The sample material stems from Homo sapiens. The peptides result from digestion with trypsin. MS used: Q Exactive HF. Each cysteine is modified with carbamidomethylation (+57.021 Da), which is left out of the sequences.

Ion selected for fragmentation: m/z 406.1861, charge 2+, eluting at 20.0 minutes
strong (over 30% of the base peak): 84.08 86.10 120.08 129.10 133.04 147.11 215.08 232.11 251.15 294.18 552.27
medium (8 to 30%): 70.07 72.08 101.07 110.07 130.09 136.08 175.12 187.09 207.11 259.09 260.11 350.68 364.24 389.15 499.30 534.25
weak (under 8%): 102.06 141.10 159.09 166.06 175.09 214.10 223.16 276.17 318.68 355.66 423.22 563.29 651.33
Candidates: none found
Neutral mass: 810.358 Da